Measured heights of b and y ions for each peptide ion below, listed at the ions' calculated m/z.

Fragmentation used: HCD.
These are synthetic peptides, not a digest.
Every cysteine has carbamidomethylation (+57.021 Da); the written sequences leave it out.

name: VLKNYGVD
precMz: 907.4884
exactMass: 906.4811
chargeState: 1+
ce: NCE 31
mz_array: [341.255, 455.298, 567.241, 618.361, 675.382, 695.336, 774.451, 808.420]
intensity_array: [19, 100, 12, 58, 26, 68, 62, 15]
ion: ["b3", "b4", "y5", "b5", "b6", "y6", "b7", "y7"]

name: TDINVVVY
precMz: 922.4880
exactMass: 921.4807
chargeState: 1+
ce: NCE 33
mz_array: [182.081, 217.082, 281.150, 330.166, 444.209, 543.277, 642.346, 741.414]
intensity_array: [2, 21, 6, 31, 73, 100, 27, 4]
ion: ["y1", "b2", "y2", "b3", "b4", "b5", "b6", "b7"]

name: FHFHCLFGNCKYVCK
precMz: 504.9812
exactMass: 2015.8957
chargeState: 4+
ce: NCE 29
mz_array: [136.075, 147.113, 285.135, 307.143, 349.189, 365.150, 406.212, 421.692, 429.204, 432.203, 483.554, 486.225, 495.226, 514.736, 523.737, 529.241, 569.275, 578.263, 580.758, 588.270, 623.950, 644.812, 660.774, 697.370, 724.821, 729.293, 793.357, 806.353, 842.377, 857.401, 989.445, 1028.465, 1160.509, 1175.534]
intensity_array: [18, 34, 100, 69, 2, 32, 32, 23, 9, 22, 7, 7, 6, 38, 10, 22, 88, 34, 19, 91, 23, 24, 3, 15, 36, 14, 12, 3, 12, 7, 4, 12, 4, 8]
ion: ["Y immonium", "y1", "b2", "y2", "y5²⁺", "b5²⁺", "y3", "b6²⁺", "y6²⁺", "b3", "y11³⁺", "y7²⁺", "b7²⁺", "y8²⁺", "b8²⁺", "y12³⁺", "y4", "y13³⁺", "b9²⁺", "y9²⁺", "y14³⁺", "y10²⁺", "b10²⁺", "y5", "b11²⁺", "b5", "y12²⁺", "b12²⁺", "b6", "y6", "b7", "y8", "b9", "y9"]

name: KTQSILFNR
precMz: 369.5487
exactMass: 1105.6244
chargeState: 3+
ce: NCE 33
mz_array: [175.119, 218.619, 230.150, 289.162, 358.208, 436.230, 445.241, 549.314, 558.325, 662.398]
intensity_array: [65, 2, 4, 25, 6, 100, 23, 71, 12, 3]
ion: ["y1", "y3²⁺", "b2", "y2", "b3", "y3", "b4", "y4", "b5", "y5"]

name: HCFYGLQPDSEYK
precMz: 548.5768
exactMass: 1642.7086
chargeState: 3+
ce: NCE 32
mz_array: [147.113, 298.097, 304.618, 310.176, 333.129, 369.669, 439.219, 445.165, 526.251, 608.229, 641.278, 665.250, 738.330, 778.334, 866.389, 906.393]
intensity_array: [9, 18, 3, 19, 4, 22, 2, 10, 19, 8, 11, 90, 100, 33, 2, 5]
ion: ["y1", "b2", "b4²⁺", "y2", "b5²⁺", "y6²⁺", "y3", "b3", "y4", "b4", "y5", "b5", "y6", "b6", "y7", "b7"]

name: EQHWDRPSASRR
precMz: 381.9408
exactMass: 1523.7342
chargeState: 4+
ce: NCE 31
mz_array: [175.119, 225.130, 245.148, 258.108, 277.163, 288.664, 315.506, 337.191, 377.532, 395.167, 415.241, 423.218, 450.881, 472.755, 565.794, 576.321, 673.374]
intensity_array: [29, 3, 1, 1, 27, 5, 31, 36, 100, 2, 7, 39, 3, 9, 22, 1, 3]
ion: ["y1", "y6³⁺", "y4²⁺", "b2", "y7³⁺", "y5²⁺", "y8³⁺", "y6²⁺", "y9³⁺", "b3", "y7²⁺", "y10³⁺", "b11³⁺", "y8²⁺", "y9²⁺", "y5", "y6"]

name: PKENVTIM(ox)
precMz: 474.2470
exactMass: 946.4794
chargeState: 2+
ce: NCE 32
mz_array: [166.053, 226.155, 279.137, 335.182, 355.198, 380.185, 391.724, 469.241, 568.309, 669.357, 782.441, 850.434]
intensity_array: [100, 10, 23, 2, 4, 4, 1, 3, 13, 19, 16, 2]
ion: ["y1", "b2", "y2", "b6²⁺", "b3", "y3", "b7²⁺", "b4", "b5", "b6", "b7", "y7"]

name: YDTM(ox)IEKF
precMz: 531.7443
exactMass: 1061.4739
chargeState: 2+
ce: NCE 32
mz_array: [166.086, 279.098, 294.181, 380.145, 392.699, 423.224, 449.205, 527.181, 536.308, 640.265, 683.343, 784.391, 899.418]
intensity_array: [75, 76, 100, 20, 10, 40, 10, 28, 45, 12, 38, 85, 81]
ion: ["y1", "b2", "y2", "b3", "y6²⁺", "y3", "b7²⁺", "b4", "y4", "b5", "y5", "y6", "y7"]

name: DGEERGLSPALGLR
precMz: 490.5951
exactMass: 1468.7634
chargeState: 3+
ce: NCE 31
mz_array: [173.056, 175.119, 229.658, 288.203, 302.098, 313.703, 345.224, 357.219, 379.177, 422.693, 458.309, 471.220, 506.738, 520.322, 529.346, 584.844, 587.242, 626.398, 644.263, 649.365, 677.875, 713.430, 757.348, 844.380, 883.536, 1012.469]
intensity_array: [9, 15, 3, 4, 4, 88, 66, 6, 2, 4, 94, 7, 3, 7, 80, 26, 4, 100, 12, 19, 8, 17, 26, 47, 2, 12]
ion: ["b2", "y1", "y4²⁺", "y2", "b3", "y6²⁺", "y3", "y7²⁺", "b7²⁺", "b8²⁺", "y4", "b9²⁺", "b10²⁺", "y10²⁺", "y5", "y11²⁺", "b5", "y6", "b6", "y12²⁺", "y13²⁺", "y7", "b7", "b8", "y9", "b10"]

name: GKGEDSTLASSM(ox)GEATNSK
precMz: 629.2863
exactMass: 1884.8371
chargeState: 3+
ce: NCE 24
mz_array: [147.113, 186.124, 234.145, 338.151, 348.188, 353.672, 372.188, 394.693, 427.190, 430.211, 449.235, 470.706, 473.727, 487.215, 514.222, 517.243, 520.273, 549.740, 574.247, 590.761, 606.282, 619.272, 649.315, 656.806, 675.294, 683.793, 700.322, 706.337, 719.312, 769.836, 788.378, 826.857, 853.372, 859.416, 870.373, 940.404, 946.448, 1027.436, 1033.480, 1098.473, 1180.515, 1211.557]
intensity_array: [4, 7, 8, 2, 8, 1, 3, 9, 27, 20, 14, 30, 9, 5, 35, 4, 38, 20, 4, 11, 5, 3, 12, 1, 21, 8, 1, 100, 5, 2, 40, 2, 32, 48, 2, 22, 23, 31, 9, 14, 2, 1]
ion: ["y1", "b2", "y2", "b7²⁺", "y3", "y7²⁺", "b4", "b8²⁺", "y8²⁺", "b9²⁺", "y4", "y9²⁺", "b10²⁺", "b5", "y10²⁺", "b11²⁺", "y5", "y11²⁺", "b6", "b12²⁺", "y12²⁺", "b13²⁺", "y6", "y13²⁺", "b7", "b14²⁺", "y14²⁺", "y7", "b15²⁺", "b16²⁺", "b8", "b17²⁺", "y8", "b9", "b18²⁺", "y9", "b10", "y10", "b11", "y11", "b12", "y12"]

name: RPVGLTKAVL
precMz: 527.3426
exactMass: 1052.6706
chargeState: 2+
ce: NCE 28
mz_array: [132.102, 231.170, 254.161, 302.207, 353.230, 376.742, 412.261, 430.302, 461.795, 523.335, 531.350, 624.383, 752.478, 823.515, 897.577, 922.583]
intensity_array: [2, 16, 1, 2, 3, 11, 70, 2, 100, 10, 1, 20, 25, 21, 2, 1]
ion: ["y1", "y2", "b2", "y3", "b3", "b7²⁺", "b8²⁺", "y4", "b9²⁺", "b5", "y5", "b6", "b7", "b8", "y9", "b9"]